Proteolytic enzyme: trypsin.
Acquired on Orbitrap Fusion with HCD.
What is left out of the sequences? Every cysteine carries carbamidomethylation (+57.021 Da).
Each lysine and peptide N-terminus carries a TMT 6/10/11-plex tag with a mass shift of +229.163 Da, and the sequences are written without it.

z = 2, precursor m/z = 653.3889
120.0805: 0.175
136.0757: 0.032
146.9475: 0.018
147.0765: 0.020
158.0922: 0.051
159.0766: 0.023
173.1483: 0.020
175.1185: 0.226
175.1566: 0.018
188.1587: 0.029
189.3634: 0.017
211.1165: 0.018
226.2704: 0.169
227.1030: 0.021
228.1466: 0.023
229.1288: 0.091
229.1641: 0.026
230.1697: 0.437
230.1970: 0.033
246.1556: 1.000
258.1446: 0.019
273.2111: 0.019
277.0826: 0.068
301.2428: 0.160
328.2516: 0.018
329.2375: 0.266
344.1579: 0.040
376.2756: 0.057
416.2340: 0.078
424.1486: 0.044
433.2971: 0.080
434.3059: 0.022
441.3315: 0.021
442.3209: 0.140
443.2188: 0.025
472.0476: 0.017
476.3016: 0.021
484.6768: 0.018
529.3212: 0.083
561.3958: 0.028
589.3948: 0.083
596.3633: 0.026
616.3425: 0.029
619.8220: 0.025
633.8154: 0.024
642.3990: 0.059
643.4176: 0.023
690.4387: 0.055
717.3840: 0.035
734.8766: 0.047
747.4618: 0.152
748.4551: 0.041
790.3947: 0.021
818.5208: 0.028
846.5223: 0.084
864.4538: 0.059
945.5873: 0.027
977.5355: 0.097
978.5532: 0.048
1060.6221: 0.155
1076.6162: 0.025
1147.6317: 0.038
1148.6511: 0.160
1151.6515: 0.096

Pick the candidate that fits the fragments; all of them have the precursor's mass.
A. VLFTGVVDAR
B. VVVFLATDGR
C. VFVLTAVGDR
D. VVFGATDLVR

Candidate A. Matched b and y fragment ions: 14 for A, 3 for B, 4 for C and 3 for D.

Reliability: 0.99
Fragment annotation: Imm-F 120.0805, y1-NH3 158.0922, internal TG 159.0766, y1 175.1185, y2-H2O 228.1466, y2-NH3 229.1288, intact tag 230.1697, y2 246.1556, internal TGV 258.1446, a1 301.2428, b1 329.2375, y3-NH3 344.1579, b2 442.3209, y4-NH3 443.2188, a3 561.3958, b3 589.3948, y6 616.3425, b4 690.4387, y7 717.3840, b5 747.4618, b6 846.5223, y8 864.4538, b7 945.5873, y9 977.5355, b8 1060.6221